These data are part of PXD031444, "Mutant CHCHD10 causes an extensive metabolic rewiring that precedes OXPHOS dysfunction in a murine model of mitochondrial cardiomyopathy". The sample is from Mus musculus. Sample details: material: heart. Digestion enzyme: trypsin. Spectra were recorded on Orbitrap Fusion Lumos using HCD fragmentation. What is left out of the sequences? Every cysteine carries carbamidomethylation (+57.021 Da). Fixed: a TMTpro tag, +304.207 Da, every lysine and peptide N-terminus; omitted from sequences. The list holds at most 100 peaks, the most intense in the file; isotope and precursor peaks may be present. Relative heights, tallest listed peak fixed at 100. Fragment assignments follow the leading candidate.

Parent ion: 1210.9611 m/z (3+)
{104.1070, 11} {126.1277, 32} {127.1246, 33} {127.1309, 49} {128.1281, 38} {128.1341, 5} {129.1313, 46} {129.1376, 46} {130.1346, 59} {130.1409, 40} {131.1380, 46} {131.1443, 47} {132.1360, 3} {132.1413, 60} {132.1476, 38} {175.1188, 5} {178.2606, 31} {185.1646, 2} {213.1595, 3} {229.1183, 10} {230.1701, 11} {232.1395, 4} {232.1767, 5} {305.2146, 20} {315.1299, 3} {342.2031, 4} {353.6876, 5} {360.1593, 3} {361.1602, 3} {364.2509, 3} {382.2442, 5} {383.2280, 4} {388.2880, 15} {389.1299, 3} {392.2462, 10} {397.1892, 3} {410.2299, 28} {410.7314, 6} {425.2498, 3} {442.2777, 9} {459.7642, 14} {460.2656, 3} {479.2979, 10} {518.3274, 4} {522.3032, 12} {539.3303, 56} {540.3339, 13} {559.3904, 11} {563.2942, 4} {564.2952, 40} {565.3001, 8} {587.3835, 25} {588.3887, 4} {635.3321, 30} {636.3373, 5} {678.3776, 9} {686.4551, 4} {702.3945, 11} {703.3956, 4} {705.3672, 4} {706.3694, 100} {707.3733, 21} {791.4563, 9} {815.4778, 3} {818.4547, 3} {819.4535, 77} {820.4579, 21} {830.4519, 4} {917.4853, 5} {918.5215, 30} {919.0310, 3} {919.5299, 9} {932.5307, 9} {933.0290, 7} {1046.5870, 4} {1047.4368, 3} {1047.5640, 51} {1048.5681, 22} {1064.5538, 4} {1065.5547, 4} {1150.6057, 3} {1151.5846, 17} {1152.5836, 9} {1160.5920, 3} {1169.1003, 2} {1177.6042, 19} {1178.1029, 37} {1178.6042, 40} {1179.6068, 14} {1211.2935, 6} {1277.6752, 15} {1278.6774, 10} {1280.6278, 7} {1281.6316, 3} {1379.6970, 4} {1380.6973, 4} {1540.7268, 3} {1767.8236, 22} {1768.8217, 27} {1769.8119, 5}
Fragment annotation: b5 at 706.37, b6 at 819.45, tag reporter at 132.14, tag reporter at 130.13, y5 at 539.33, b8 at 1047.56, tag reporter at 127.13, tag reporter at 131.14, tag reporter at 131.14, tag reporter at 129.13, tag reporter at 129.14, b3 at 564.30, tag reporter at 130.14, y18²⁺+2i at 1178.60, tag reporter at 132.15, tag reporter at 128.13, y18²⁺+i at 1178.10, tag reporter at 127.12, tag reporter at 126.13, b7 at 918.52, b4 at 635.33, y15+i at 1768.82, internal-PGK at 587.38, y15 at 1767.82, b8+i at 1048.57, b5+i at 707.37, b6+i at 820.46, cleaved tag at 305.21, y18²⁺ at 1177.60, y10 at 1151.58, b10 at 1277.68, y5+i at 540.33, y5-NH3 at 522.30, y6 at 702.39, internal-VE at 229.12, b10+i at 1278.68, b1 at 392.25, a5 at 678.38, y4 at 442.28, b7+i at 919.53, b13²⁺ at 932.53, a6 at 791.46, y10+i at 1152.58, b3+i at 565.30, y11 at 1280.63, b13²⁺+i at 933.03, y15+2i at 1769.81, y1 at 175.12, y8 at 917.49, b4+i at 636.34, tag reporter at 128.13, y6+i at 703.40, y2 at 232.14, y7 at 830.45, y9+i at 1065.55, internal-PGK+i at 588.39, internal-IVE at 342.20, internal-VPGK at 686.46, y12 at 1379.70, y12+i at 1380.70, y9 at 1064.55, a1 at 364.25, b9-H2O at 1160.59, tag reporter at 132.14, internal-GDAA at 315.13, y11+i at 1281.63, y4-NH3 at 425.25, internal-IV at 213.16, internal-VEM at 360.16, internal-PGKPM at 815.48, internal-PMC at 389.13, internal-IV-CO at 185.16
Likeliest peptide: SGDAAIVEMVPGKPMCVESFSQYPPLGR
Confidence: confident, 99%
Other contenders: none in contention
PTMs: only the fixed ones; Elemental formula: C148[13C]14H258N36[15N]4O47S3; Calculated mass: 3629.8541 Da; Cleavages seen: 20 of 27; Order not shown by the fragments: G2-D3, M9-V10, P11-K13, P14-C16, P25-L26